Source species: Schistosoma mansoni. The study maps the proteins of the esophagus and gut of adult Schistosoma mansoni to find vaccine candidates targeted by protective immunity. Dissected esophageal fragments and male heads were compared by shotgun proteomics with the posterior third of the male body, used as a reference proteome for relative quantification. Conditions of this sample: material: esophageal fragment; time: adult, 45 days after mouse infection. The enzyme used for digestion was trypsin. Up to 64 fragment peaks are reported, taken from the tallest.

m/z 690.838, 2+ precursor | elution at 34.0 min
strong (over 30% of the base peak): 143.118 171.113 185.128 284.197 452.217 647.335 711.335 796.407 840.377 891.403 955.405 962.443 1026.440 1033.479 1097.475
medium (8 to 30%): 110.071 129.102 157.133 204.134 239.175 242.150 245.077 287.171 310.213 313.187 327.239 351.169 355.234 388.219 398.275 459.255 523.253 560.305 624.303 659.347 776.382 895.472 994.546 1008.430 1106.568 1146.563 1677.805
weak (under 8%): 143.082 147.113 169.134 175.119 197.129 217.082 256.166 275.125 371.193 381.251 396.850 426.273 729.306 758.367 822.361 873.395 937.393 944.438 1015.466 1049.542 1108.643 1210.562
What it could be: {"GILAADESTATM[+15.9949]GK": "near certain"}
PTMs: oxidation on M12 | Source protein: Fructose-bisphosphate aldolase (P53442) | Location: 29-42 | Order not fixed by the main ion series: G1-I2
Labelled peaks:
* 147.113 = y1
* 204.134 = y2
* 351.169 = y3
* 452.217 = y4
* 523.253 = y5
* 624.303 = y6
* 711.335 = y7
* 840.377 = y8
* 955.405 = y9
* 1026.440 = y10
* 1097.475 = y11
* 1210.562 = y12
* 171.113 = b2
* 284.197 = b3
* 355.234 = b4
* 426.273 = b5
* 129.102 = y1-H2O
* 287.171 = y3-CH4SO
* 388.219 = y4-CH4SO
* 459.255 = y5-CH4SO
* 560.305 = y6-CH4SO
* 647.335 = y7-CH4SO
* 776.382 = y8-CH4SO
* 822.361 = y8-H2O
* 891.403 = y9-CH4SO
* 937.393 = y9-H2O
* 962.443 = y10-CH4SO
* 1008.430 = y10-H2O
* 1033.479 = y11-CH4SO
* 1146.563 = y12-CH4SO
* 143.118 = a2
* 327.239 = a4
* 398.275 = a5
* 143.082 = internal AA
* 157.133 = internal LA-CO
* 185.128 = internal LA
* 217.082 = internal ES
* 245.077 = internal DE
* 256.166 = internal LAA
* 371.193 = internal LAAD